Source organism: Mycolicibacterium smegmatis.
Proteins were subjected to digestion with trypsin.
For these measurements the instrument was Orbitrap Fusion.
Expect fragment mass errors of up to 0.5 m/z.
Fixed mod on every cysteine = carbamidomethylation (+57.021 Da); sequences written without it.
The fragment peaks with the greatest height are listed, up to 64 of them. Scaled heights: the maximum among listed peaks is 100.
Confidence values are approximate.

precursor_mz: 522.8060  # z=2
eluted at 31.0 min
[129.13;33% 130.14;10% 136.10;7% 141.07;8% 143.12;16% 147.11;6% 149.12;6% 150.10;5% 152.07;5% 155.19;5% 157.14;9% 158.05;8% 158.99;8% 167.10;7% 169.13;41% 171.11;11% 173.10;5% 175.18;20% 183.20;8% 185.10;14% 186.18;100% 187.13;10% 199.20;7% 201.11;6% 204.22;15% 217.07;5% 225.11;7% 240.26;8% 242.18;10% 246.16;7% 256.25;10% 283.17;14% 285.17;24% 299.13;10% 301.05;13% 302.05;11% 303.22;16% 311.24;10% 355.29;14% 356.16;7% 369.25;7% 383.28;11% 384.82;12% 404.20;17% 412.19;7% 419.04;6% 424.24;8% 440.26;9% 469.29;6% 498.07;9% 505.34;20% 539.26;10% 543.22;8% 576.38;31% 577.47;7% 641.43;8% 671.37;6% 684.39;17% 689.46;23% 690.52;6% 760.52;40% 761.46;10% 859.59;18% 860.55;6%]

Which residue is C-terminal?
K, that is, lysine.

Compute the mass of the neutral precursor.
Computed: 1043.597 Da. Method: (m/z − 1.00728) × 2.

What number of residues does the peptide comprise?
A total of 11 residues.

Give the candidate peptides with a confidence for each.
GQVAIATTVGK, probability 0.99

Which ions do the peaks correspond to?
147.11 (y1) | 204.22 (y2) | 303.22 (y3) | 404.20 (y4) | 505.34 (y5) | 576.38 (y6) | 689.46 (y7) | 760.52 (y8) | 859.59 (y9) | 285.17 (b3) | 469.29 (b5) | 641.43 (b7) | 129.13 (y1-H2O) | 671.37 (y7-H2O) | 169.13 (b2-NH3) | 186.18 (b2 or y2-H2O) | 577.47 (y6 isotope) | 690.52 (y7 isotope) | 761.46 (y8 isotope) | 860.55 (y9 isotope)

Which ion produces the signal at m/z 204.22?
m/z 204.22 = y2; the last 2 residues (GK), charge 1+.

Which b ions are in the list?
b3, b5 and b7.

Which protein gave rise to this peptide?
Putative gluconeogenesis factor (MSMEI_3002, I7G8D5), residues 153 to 163.